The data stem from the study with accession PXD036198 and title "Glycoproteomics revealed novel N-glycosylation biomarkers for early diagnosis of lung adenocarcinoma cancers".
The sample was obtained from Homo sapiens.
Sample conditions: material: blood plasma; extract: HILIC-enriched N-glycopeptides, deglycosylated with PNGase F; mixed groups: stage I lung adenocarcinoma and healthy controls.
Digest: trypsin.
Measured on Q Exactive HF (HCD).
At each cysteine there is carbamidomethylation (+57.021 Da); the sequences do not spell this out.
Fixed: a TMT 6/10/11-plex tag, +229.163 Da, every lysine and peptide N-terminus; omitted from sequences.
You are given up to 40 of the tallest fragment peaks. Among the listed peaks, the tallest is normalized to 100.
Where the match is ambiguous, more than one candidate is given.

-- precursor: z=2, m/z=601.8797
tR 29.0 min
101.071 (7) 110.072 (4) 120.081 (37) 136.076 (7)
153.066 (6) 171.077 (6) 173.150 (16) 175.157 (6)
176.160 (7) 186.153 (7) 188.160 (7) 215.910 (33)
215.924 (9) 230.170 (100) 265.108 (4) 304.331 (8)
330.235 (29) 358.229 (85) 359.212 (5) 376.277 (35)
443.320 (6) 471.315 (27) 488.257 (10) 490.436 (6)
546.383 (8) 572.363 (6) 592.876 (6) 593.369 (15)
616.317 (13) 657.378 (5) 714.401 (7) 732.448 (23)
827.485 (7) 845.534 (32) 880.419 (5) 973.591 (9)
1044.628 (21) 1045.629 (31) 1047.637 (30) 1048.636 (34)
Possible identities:
* QLEGGLK (confidence 95%)
Mods: only the fixed ones
Elemental formula: C48[13C]8H97N11[15N]2O15
Monoisotopic mass: 1201.7436 Da
Precursor error: +1.0 ppm
Intensity explained: 55%
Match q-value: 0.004
Annotated peaks: [(230.17, "intact tag"), (358.23, "b1"), (376.28, "y1"), (845.53, "y6"), (330.24, "a1"), (471.32, "b2"), (732.45, "y5"), (593.37, "parent-NH3 2+"), (546.38, "y3"), (714.40, "b5"), (827.49, "b6"), (101.07, "Q immonium"), (443.32, "a2"), (572.36, "a3"), (592.88, "parent-H2O 2+"), (657.38, "b4")]